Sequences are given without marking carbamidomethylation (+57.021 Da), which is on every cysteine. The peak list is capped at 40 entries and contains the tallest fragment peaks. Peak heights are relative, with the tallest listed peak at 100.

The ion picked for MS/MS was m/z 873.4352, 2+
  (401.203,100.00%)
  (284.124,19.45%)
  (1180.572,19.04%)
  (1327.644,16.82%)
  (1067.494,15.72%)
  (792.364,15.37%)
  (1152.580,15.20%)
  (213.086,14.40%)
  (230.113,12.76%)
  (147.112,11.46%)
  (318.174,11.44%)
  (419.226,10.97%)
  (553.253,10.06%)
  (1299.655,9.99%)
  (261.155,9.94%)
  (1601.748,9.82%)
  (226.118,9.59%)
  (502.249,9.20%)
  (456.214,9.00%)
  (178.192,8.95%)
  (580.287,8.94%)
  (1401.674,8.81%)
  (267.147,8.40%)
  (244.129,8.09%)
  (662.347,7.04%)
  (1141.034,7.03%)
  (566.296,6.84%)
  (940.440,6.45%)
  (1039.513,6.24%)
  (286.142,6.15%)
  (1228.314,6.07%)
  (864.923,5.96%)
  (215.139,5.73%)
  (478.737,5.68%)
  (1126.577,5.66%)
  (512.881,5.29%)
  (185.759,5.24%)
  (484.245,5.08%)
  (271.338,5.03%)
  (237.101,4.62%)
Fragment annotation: [(1180.572, "b9"), (1327.644, "b10"), (1067.494, "b8"), (792.364, "b6"), (1152.580, "a9"), (147.112, "y1"), (318.174, "y3"), (419.226, "y4"), (1299.655, "a10"), (261.155, "y2"), (580.287, "b4"), (267.147, "a2"), (244.129, "y2-NH3"), (662.347, "y6-NH3"), (566.296, "y5"), (864.923, "precursor-NH3^2")]
Putative peptide: FFERPDFQLFTGNK [secure, 99%]
Modifications: none
Molecular formula: C83H116N20O22
Error: -0.8 ppm
Bond coverage: 8 of 13
Protein: ERO1-like protein alpha (ERO1A, Q96HE7)
Protein positions: 321-334
Organism: Homo sapiens
Termini: one end was not made by the enzyme

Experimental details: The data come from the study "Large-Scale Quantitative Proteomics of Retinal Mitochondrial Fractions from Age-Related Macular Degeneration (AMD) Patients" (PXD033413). The sample was obtained from Homo sapiens. Experimental condition: material: retinal pigment epithelium, organelle-enriched fraction; clinical group: no AMD (Minnesota Grading System stage 1). The enzyme used for digestion was trypsin. The mass spectrometer was Orbitrap Fusion Lumos.